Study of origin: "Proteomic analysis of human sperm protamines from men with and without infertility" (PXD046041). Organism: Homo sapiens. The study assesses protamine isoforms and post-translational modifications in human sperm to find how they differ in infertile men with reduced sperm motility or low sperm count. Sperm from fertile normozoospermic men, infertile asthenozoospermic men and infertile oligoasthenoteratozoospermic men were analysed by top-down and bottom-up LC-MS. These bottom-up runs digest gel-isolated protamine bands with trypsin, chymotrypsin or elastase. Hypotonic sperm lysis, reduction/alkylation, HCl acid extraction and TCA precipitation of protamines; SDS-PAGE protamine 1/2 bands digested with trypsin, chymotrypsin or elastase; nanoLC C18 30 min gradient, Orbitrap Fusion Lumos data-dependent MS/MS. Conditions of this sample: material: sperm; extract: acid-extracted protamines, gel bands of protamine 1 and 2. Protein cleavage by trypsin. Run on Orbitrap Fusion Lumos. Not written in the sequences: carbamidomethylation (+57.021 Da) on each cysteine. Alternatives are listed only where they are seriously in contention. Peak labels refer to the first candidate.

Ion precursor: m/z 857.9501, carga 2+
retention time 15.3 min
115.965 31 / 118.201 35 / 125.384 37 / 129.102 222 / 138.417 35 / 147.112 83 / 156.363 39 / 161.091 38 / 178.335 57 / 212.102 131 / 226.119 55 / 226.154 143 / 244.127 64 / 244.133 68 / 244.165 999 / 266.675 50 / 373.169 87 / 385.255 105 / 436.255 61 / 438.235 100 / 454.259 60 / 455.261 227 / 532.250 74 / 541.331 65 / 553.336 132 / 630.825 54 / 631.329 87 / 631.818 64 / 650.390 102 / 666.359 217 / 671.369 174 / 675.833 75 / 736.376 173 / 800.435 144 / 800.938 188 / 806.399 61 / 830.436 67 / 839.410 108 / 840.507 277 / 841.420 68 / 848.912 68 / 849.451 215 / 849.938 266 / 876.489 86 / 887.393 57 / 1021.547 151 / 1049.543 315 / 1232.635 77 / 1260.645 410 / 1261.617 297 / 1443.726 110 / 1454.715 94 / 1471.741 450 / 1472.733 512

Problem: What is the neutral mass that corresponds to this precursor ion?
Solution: Result 1713.886 Da; calc: (m/z − 1.00728) × 2.

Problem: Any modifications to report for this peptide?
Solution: Modifications to report: none.

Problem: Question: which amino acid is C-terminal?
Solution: Lysine (K).

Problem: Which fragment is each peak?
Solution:
129.10: y1-H2O
147.11: y1
212.10: internal PN
226.12: b2-H2O
226.15: y2-H2O
244.13: b2
244.17: y2
373.17: b3
438.24: y4-NH3
455.26: y4
630.83: b10++
666.36: y6
736.38: b12++
800.44: y13++
800.94: y13++ iso1
839.41: b6
849.45: p-NH3++
876.49: y8
1021.55: a8
1049.54: b8
1232.64: a10
1260.65: b10
1454.72: b12-NH3
1471.74: b12
1472.73: b12 iso1

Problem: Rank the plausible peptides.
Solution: DKEFYRPIPNPNPK - 99%

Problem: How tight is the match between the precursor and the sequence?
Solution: The calculated m/z is 857.9492, so the error is +1.0 ppm.